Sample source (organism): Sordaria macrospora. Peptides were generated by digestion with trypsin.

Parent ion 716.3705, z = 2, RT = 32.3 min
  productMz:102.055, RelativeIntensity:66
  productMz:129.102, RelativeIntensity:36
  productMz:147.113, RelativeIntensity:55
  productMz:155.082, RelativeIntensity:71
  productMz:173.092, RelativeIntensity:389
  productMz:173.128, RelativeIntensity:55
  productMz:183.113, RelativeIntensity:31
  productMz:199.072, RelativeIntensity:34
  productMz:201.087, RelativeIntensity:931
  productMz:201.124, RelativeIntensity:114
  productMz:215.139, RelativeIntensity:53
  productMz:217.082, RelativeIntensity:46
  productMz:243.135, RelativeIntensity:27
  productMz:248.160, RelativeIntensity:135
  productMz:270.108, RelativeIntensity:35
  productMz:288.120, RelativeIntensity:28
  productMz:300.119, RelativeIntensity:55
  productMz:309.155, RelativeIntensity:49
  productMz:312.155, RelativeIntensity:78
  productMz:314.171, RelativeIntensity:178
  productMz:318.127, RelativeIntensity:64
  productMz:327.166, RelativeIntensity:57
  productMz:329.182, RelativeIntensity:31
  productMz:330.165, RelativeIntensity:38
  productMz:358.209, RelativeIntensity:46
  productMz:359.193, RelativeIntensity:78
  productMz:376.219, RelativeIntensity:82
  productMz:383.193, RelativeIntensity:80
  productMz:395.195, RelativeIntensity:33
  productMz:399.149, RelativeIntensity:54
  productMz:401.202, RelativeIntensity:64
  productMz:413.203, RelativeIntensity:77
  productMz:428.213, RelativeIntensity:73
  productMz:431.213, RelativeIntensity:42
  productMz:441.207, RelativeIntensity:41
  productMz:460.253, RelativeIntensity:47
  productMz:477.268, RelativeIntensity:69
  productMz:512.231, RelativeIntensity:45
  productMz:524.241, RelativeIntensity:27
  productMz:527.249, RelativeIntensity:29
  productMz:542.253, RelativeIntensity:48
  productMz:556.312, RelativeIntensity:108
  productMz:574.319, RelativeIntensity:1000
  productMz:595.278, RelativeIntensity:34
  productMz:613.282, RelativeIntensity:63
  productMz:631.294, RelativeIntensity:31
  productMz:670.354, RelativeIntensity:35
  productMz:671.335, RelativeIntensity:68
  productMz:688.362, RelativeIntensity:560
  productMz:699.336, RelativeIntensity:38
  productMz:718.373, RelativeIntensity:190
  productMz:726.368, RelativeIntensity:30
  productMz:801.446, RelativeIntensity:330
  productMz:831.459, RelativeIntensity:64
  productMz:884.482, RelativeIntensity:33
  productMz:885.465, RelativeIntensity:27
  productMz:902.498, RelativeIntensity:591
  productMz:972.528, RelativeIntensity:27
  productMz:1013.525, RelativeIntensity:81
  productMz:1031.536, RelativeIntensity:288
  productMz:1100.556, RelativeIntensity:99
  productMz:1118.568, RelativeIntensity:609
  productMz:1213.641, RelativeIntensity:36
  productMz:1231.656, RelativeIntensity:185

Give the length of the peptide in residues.
A total of 13 residues.

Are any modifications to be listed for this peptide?
No.

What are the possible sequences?
  AELSETLNPTQTK - 0.99

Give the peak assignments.
102.06 is imm(E); 129.10 is y1-H2O; 147.11 is y1; 173.09 is a2; 173.13 is internal LS-CO; 183.11 is internal LS-H2O; 199.07 is internal SE-H2O; 201.09 is b2; 201.12 is internal LS; 215.14 is internal TL; 217.08 is internal SE; 243.14 is internal EL; 248.16 is y2; 300.12 is internal SET-H2O; 309.16 is internal PTQ-H2O; 312.16 is internal ELS-H2O; 314.17 is b3; 318.13 is internal SET; 327.17 is internal PTQ; 329.18 is internal TLN; 330.17 is internal ELS; 358.21 is y3-H2O; 359.19 is y3-NH3; 376.22 is y3; 383.19 is b4-H2O; 401.20 is b4; 428.21 is internal PTQT; 431.21 is internal LSET; 441.21 is internal NPTQ; 477.27 is y4; 512.23 is b5-H2O; 556.31 is y5-H2O; 574.32 is y5; 613.28 is b6-H2O; 631.29 is b6; 670.35 is y6-H2O; 671.34 is y6-NH3; 688.36 is y6; 726.37 is b7-H2O; 801.45 is y7; 884.48 is y8-H2O; 885.47 is y8-NH3; 902.50 is y8; 1013.53 is y9-H2O; 1031.54 is y9; 1100.56 is y10-H2O; 1118.57 is y10; 1213.64 is y11-H2O; 1231.66 is y11

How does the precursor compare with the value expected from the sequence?
Calc. m/z 716.3699, error +0.8 ppm.

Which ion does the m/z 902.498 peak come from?
Ion y8 is the peak at m/z 902.498: the last 8 residues (TLNPTQTK), charge 1+.

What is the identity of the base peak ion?
The peak at m/z 574.319 is the ion y5, which here means the last 5 residues (PTQTK), charge 1+.

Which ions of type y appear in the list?
y1, y2, y3, y4, y5, y6, y7, y8, y9, y10 and y11.